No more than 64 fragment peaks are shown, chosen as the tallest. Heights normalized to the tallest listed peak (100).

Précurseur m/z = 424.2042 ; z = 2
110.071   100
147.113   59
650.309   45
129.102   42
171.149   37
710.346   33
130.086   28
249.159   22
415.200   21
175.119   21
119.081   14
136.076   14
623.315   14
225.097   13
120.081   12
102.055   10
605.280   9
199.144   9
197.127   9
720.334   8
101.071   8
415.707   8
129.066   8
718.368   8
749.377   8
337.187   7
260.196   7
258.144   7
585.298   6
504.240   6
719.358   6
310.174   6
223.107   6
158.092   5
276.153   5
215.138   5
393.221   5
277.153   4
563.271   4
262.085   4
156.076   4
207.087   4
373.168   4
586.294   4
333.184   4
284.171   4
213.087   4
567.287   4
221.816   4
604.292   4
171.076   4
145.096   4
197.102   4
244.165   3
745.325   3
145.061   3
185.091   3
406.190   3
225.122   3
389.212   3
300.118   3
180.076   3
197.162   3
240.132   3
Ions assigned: 175.119 y1 +R, 393.221 y3 +AF, 623.315 y5 +TE, 710.346 y6 +S, 225.097 b2 +HS, 158.092 y1-17, 207.087 b2-18, 197.102 a2, 415.200 precursor-18^2, 102.055 E immonium, 110.071 H immonium, 120.081 F immonium
Putative peptide: HSTEAFR
P(correct): 0.95
Alternative assignments: nothing close
Formula: C36H54N12O12
Calculated monoisotopic mass: 846.3984 Da
Mass error: -5.4 ppm
Intensity explained: 33%
Precursor neutral mass: 846.394 Da

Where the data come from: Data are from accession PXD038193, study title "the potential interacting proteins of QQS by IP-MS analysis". Origin (species): Arabidopsis thaliana. Sample conditions: material: anthers; time: flower stage 12-15; genotype: wild type; extract: anti-FLAG immunoprecipitation. For digestion, trypsin was used. Acquisition details: instrument LTQ, fragmentation HCD.